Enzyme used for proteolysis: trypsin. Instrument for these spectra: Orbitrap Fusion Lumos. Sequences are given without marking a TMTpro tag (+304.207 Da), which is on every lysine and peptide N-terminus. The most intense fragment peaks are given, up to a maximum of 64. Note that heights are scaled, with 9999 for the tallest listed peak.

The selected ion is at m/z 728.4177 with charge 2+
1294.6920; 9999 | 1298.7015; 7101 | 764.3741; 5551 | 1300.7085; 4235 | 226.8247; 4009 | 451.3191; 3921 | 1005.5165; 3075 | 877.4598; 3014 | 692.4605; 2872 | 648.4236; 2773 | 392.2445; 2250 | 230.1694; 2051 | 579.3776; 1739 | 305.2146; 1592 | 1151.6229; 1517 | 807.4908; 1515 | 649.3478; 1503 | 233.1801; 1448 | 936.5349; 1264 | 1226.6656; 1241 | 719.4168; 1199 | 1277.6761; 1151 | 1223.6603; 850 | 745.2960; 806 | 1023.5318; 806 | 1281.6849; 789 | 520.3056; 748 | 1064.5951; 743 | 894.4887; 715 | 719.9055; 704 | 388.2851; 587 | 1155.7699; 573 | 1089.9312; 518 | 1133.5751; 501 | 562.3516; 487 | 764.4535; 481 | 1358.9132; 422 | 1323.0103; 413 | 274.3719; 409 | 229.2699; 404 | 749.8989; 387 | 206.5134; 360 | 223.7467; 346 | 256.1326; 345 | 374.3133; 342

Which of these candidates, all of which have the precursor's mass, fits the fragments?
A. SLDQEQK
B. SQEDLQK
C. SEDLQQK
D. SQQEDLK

B, peptide SQEDLQK. b and y ions matched in the spectrum: 6 for A, 12 for B, 6 for C and 6 for D.

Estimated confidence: almost certain, 99%
Interpreted peaks: b4 (764.3741) | y1 (451.3191) | b6 (1005.5165) | b5 (877.4598) | y3 (692.4605) | b1 (392.2445) | y2 (579.3776) | tag ion (305.2146) | y4 (807.4908) | b3 (649.3478) | y5 (936.5349) | parent-H2O 2+ (719.4168) | b2 (520.3056) | y6 (1064.5951) | parent-NH3 2+ (719.9055) | y2-NH3 (562.3516)